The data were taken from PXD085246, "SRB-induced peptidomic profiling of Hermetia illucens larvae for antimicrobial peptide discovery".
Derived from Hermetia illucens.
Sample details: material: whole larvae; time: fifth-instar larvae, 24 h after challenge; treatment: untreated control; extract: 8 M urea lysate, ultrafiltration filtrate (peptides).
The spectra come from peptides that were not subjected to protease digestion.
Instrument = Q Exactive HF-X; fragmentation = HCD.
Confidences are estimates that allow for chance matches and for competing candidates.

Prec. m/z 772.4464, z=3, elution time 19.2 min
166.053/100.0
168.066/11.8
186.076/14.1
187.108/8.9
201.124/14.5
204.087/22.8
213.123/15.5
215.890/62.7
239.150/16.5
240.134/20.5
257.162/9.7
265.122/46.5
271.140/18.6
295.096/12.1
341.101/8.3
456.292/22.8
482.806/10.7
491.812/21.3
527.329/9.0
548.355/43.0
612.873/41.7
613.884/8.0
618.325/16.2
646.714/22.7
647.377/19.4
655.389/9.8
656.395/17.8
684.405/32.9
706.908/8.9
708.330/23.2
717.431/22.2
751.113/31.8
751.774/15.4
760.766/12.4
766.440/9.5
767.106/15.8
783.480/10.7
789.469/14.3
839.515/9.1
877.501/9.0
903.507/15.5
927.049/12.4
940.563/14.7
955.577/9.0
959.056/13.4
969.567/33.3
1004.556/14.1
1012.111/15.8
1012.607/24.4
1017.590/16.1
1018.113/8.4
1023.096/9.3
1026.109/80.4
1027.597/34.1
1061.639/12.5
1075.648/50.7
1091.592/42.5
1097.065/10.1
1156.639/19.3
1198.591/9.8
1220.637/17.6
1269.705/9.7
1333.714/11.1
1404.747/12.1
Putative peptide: AAQKKQKKALESTNARLALVM[Oxidation] [0.99]
Molecular formula: C99H179N31O30S; Calculated monoisotopic mass: 2314.3155 Da; Mass error: +0.8 ppm; Share of listed intensity explained: 63%; Cleavages seen: 16 of 20; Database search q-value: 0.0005; Source protein: Large ribosomal subunit protein eL30 (HERILL_LOCUS15231, A0A7R8Z0S0); Residues: 74-94; Order not fixed by the main ion series: A1-Q3, A15-R16, L17-A18
Matched peaks:
166.053/100.0 [y1]
168.066/11.8 [?]
186.076/14.1 [?]
187.108/8.9 [?]
201.124/14.5 [y2-CH4SO]
204.087/22.8 [?]
213.123/15.5 [?]
215.890/62.7 [?]
239.150/16.5 [?]
240.134/20.5 [?]
257.162/9.7 [internal QK]
265.122/46.5 [y2]
271.140/18.6 [b3]
295.096/12.1 [?]
341.101/8.3 [?]
456.292/22.8 [b8 2+]
482.806/10.7 [b9-H2O 2+]
491.812/21.3 [b9 2+]
527.329/9.0 [b5]
548.355/43.0 [b10 2+]
612.873/41.7 [b11 2+]
613.884/8.0 [?]
618.325/16.2 [?]
646.714/22.7 [?]
647.377/19.4 [b12-H2O 2+]
655.389/9.8 [b6]
656.395/17.8 [b12 2+]
684.405/32.9 [?]
706.908/8.9 [b13 2+]
708.330/23.2 [?]
717.431/22.2 [?]
751.113/31.8 [p-CH4SO 3+]
751.774/15.4 [?]
760.766/12.4 [?]
766.440/9.5 [p-H2O 3+]
767.106/15.8 [?]
783.480/10.7 [b7]
789.469/14.3 [y7]
839.515/9.1 [y8-CH4SO]
877.501/9.0 [b16 2+]
903.507/15.5 [y8]
927.049/12.4 [y17-CH4SO 2+]
940.563/14.7 [y9-CH4SO]
955.577/9.0 [?]
959.056/13.4 [y17 2+]
969.567/33.3 [b18 2+]
1004.556/14.1 [y9]
1012.111/15.8 [?]
1012.607/24.4 [?]
1017.590/16.1 [b19-NH3 2+]
1018.113/8.4 [?]
1023.096/9.3 [y18 2+]
1026.109/80.4 [b19 2+]
1027.597/34.1 [?]
1061.639/12.5 [?]
1075.648/50.7 [b20 2+]
1091.592/42.5 [y10]
1097.065/10.1 [?]
1156.639/19.3 [y11-CH4SO]
1198.591/9.8 [?]
1220.637/17.6 [y11]
1269.705/9.7 [?]
1333.714/11.1 [y12]
1404.747/12.1 [y13]